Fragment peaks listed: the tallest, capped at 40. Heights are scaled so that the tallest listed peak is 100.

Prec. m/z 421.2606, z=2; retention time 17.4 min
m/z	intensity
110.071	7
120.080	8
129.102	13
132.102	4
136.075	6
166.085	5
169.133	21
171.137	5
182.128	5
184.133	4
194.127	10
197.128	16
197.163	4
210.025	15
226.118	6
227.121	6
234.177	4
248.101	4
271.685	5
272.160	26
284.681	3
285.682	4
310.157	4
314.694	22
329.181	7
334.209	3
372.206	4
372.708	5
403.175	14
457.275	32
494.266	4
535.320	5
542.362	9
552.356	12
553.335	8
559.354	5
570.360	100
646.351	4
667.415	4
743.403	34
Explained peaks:
y3+ 272.160
b4+ 457.275
b5+ 570.360
b5++ 285.682
b6+ 667.415
b6++ 334.209
b5-NH3+ 553.335
a5+ 542.362
internal PV-CO 169.133
internal PV 197.128
internal SQL 329.181
Interpretation: KSQLLPVG (60%)
Observed mass: 840.507 Da

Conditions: The sample analysed here came from Homo sapiens. The sample: material: sperm; extract: acid-extracted protamines, gel bands of protamine 1 and 2. The protease used was chymotrypsin. MS instrument: Orbitrap Fusion Lumos.